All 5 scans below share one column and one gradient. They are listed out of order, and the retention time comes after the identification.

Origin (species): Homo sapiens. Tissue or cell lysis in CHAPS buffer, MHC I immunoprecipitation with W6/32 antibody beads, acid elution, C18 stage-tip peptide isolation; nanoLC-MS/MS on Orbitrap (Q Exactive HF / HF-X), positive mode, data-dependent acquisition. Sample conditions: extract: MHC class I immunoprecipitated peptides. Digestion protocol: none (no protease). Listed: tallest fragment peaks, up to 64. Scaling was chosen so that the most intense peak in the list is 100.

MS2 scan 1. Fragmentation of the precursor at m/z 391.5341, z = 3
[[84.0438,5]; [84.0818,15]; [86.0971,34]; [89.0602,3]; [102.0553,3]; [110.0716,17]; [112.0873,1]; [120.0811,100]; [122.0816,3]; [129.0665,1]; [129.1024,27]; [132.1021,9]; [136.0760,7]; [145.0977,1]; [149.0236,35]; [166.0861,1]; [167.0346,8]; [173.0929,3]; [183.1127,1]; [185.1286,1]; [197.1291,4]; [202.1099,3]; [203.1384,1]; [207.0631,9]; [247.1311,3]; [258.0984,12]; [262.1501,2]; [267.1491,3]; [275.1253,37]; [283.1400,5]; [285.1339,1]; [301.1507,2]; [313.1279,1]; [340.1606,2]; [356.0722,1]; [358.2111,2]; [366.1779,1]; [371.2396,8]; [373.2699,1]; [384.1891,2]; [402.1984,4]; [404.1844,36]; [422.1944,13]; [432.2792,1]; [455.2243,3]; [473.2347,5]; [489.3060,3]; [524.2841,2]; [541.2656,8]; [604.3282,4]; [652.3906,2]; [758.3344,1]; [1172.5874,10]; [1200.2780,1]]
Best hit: HHFFDGKTAL
How sure: very high
Next best: none found
Fragment ions: immonium F 120.0811 | b2+ 275.1253 | b3-H2O+ 404.1844 | immonium L/I 86.0971 | immonium H 110.0716 | immonium K-NH3 84.0818 | b3+ 422.1944 | prec+ 1172.5874 | y1+ 132.1021 | internal-DGKT 402.1984 | y6+ 604.3282 | a2+ 247.1311 | internal-TA 173.0929 | y5+ 489.3060 | internal-DGK 301.1507 | internal-GKTA 358.2111 | internal-TA-CO 145.0977 | y2-H2O+ 185.1286 | y4+ 432.2792 | y2+ 203.1384 | b4++ 285.1339
RT: 51.7 min

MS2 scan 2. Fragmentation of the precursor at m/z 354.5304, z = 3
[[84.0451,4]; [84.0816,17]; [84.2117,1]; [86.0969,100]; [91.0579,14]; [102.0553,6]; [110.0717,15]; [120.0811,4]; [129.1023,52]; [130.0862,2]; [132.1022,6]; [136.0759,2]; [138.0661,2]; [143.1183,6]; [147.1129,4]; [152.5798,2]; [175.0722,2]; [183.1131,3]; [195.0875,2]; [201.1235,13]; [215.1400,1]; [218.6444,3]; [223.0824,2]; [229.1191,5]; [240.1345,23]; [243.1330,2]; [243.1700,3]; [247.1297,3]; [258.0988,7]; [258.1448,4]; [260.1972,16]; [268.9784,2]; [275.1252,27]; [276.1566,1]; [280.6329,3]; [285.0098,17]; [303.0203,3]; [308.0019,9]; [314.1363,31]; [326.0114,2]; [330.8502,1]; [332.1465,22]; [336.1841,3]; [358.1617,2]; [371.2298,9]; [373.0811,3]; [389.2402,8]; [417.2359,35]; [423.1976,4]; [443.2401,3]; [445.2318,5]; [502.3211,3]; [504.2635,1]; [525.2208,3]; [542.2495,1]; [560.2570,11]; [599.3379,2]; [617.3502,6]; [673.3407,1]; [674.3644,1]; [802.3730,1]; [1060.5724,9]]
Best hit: HHGIDLEKI
How sure: very high
Next best: none found
Fragment ions: immonium L/I 86.0969 | a4+ 417.2359 | b3-H2O+ 314.1363 | b2+ 275.1252 | internal-EK-H2O 240.1345 | b3+ 332.1465 | immonium K-NH3 84.0816 | y2+ 260.1972 | immonium H 110.0717 | internal-ID-CO 201.1235 | b5+ 560.2570 | y3-H2O+ 371.2298 | y3+ 389.2402 | y5+ 617.3502 | y1+ 132.1022 | immonium E 102.0553 | b4+ 445.2318 | internal-ID 229.1191 | internal-HGID 423.1976 | internal-EK 258.1448 | immonium E-H2O 84.0451 | b5++ 280.6329 | y2-NH3+ 243.1700 | y4+ 502.3211 | a2+ 247.1297 | b2++ 138.0661 | internal-DLE 358.1617 | y5-H2O+ 599.3379 | internal-HG 195.0875 | internal-LE 243.1330 | b6+ 673.3407 | internal-LE-CO 215.1400 | b5-H2O+ 542.2495
RT: 48.8 min

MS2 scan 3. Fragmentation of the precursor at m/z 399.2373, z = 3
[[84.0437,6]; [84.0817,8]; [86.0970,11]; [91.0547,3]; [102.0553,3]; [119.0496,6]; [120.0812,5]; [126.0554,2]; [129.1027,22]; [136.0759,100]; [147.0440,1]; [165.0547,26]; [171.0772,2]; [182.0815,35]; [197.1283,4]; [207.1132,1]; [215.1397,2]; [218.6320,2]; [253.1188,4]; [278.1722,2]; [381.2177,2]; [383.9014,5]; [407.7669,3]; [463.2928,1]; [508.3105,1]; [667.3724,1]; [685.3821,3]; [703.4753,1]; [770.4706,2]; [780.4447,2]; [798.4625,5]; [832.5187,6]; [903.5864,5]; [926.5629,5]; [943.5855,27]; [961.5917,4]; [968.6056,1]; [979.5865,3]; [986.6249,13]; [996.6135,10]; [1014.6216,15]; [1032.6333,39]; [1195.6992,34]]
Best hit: EIRRFIKAY
How sure: very high
Next best: none found
Fragment ions: immonium Y 136.0759 | y1+ 182.0815 | prec+ 1195.6992 | b7+ 943.5855 | b8+ 1014.6216 | a8+ 986.6249 | immonium L/I 86.0970 | b8-H2O+ 996.6135 | immonium K-NH3 84.0817 | immonium E-H2O 84.0437 | b6-NH3+ 798.4625 | immonium F 120.0812 | b7-NH3+ 926.5629 | y2+ 253.1188 | b5-NH3+ 685.3821 | a1+ 102.0553 | a2+ 215.1397 | y3+ 381.2177 | y6-NH3+ 780.4447 | b4++ 278.1722 | b7-H2O++ 463.2928
RT: 46.2 min

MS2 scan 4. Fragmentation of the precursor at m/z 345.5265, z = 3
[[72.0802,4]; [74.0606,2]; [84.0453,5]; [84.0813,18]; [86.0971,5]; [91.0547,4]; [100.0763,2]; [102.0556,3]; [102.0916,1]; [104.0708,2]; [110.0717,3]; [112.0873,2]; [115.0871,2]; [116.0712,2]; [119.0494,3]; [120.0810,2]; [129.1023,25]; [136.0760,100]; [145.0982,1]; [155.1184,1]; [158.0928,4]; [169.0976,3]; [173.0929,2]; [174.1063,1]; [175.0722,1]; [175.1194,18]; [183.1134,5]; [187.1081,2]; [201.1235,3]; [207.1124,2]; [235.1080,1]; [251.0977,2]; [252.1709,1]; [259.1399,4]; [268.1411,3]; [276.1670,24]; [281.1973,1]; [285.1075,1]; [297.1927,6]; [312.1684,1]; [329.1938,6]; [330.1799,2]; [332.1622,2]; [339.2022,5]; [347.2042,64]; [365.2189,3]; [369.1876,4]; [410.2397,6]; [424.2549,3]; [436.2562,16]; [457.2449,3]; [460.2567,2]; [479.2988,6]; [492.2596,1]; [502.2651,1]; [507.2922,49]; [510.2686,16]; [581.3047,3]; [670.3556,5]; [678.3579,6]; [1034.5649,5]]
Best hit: EVKPAYATR
How sure: very high
Next best: none found
Fragment ions: immonium Y 136.0760 | y3+ 347.2042 | b5-H2O+ 507.2922 | y2+ 276.1670 | immonium K-NH3 84.0813 | y1+ 175.1194 | y4+ 510.2686 | b4-H2O+ 436.2562 | y6+ 678.3579 | internal-KPA 297.1927 | y3-H2O+ 329.1938 | b6-H2O+ 670.3556 | b3-H2O+ 339.2022 | immonium E-H2O 84.0453 | prec+ 1034.5649 | y1-NH3+ 158.0928 | immonium V 72.0802 | y2-NH3+ 259.1399 | y5+ 581.3047 | a1+ 102.0556 | internal-PA 169.0976 | a2+ 201.1235 | immonium T 74.0606 | immonium R-NH3 112.0873 | internal-PAY 332.1622 | internal-AT 173.0929 | internal-AY-CO 207.1124 | y3-NH3+ 330.1799 | internal-KPAY 460.2567 | y4-H2O+ 492.2596 | y3++ 174.1063 | internal-AY 235.1080 | internal-AT-CO 145.0982
RT: 26.4 min

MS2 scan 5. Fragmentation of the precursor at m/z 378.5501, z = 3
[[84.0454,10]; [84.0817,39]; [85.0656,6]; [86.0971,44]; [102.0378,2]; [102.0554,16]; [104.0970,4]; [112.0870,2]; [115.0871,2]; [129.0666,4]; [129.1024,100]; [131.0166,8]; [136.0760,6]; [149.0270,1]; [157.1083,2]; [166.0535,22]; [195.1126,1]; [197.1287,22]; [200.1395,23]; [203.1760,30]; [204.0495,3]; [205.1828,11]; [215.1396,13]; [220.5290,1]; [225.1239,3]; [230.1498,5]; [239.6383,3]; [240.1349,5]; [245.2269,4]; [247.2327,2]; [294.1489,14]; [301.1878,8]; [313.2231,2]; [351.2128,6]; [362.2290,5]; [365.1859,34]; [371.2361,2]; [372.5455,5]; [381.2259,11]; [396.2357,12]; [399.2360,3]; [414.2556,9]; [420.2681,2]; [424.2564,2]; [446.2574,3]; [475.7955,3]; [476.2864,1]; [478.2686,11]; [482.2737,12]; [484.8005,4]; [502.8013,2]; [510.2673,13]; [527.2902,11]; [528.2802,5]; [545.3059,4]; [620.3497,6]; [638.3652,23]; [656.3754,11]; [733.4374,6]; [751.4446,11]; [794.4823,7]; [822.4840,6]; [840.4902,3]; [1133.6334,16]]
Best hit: EIREKLAKM(+15.99)
How sure: very high
Next best: none found
Fragment ions: immonium L/I 86.0971 | immonium K-NH3 84.0817 | y3+ 365.1859 | b5-H2O+ 638.3652 | y1+ 166.0535 | prec+ 1133.6334 | a1+ 102.0554 | y2+ 294.1489 | a2+ 215.1396 | b4-H2O+ 510.2673 | b6-H2O+ 751.4446 | b5+ 656.3754 | y4+ 478.2686 | b3-H2O+ 381.2259 | immonium E-H2O 84.0454 | y3-CH4SO+ 301.1878 | b7-H2O+ 822.4840 | prec-H2O+++ 372.5455 | y2-CH4SO+ 230.1498 | b4+ 528.2802 | b8++ 484.8005 | b8-H2O++ 475.7955 | b2-H2O+ 225.1239 | b3+ 399.2360 | y7++ 446.2574 | y4++ 239.6383 | b7+ 840.4902 | internal-KLA 313.2231 | a3+ 371.2361 | immonium R-NH3 112.0870 | y8++ 502.8013 | b8-NH3++ 476.2864
RT: 24.2 min